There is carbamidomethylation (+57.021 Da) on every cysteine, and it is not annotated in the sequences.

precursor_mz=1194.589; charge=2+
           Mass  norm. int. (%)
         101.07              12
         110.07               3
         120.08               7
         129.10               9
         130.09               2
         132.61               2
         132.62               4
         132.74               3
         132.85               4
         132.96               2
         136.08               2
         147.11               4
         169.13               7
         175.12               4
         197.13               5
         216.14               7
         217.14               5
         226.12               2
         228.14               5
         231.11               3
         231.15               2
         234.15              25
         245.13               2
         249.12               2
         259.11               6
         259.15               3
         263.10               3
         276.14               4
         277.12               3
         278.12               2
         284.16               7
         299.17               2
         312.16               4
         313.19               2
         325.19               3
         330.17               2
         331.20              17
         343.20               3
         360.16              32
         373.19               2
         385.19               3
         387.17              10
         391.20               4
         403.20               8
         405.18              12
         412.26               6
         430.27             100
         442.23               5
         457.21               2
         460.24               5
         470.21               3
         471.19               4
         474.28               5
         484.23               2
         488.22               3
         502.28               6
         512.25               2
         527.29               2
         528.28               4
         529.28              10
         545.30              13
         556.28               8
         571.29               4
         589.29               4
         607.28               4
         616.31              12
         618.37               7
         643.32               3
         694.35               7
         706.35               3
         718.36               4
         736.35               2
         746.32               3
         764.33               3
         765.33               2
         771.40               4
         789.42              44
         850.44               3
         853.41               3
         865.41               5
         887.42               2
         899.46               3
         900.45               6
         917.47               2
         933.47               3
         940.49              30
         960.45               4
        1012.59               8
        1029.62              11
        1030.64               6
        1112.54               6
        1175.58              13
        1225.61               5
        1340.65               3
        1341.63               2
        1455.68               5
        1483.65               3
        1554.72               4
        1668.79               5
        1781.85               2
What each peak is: y1 +R (175.12) | y4 +PQE (529.28) | y5 +S (616.31) | y8 +PNI (940.49) | y10 +GD (1112.54) | y12 +DI (1340.65) | y13 +D (1455.68) | y15 +NV (1668.79) | b2 +IN (228.14) | b3 +Y (391.20) | b5 +SE (607.28) | b8 +LNV (933.47) | y4-17 (512.25) | b3-18 (373.19) | imm. Q (101.07) | imm. Y (136.08)
Matches: {"INYSELNVDDIGDPNISPQER": 0.90}
Formula: C101H158N28O39 | Share of listed intensity explained: 16% | Protein match: Protein SDS23 (SDS24, Q5A744) | Precursor neutral mass: 2387.163 Da | Order not shown by the fragments: I1-N2, S4-E5, N7-V8, D10-I11, G12-D13, P14-I16, P18-E20

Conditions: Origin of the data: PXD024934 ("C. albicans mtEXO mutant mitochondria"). The sample derives from Candida albicans. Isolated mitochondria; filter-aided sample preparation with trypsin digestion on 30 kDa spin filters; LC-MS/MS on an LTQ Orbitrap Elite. The sample: material: isolated mitochondria; extract: FASP trypsin digest. The digest was prepared with trypsin. MS instrument: LTQ Orbitrap Elite | fragmentation: HCD.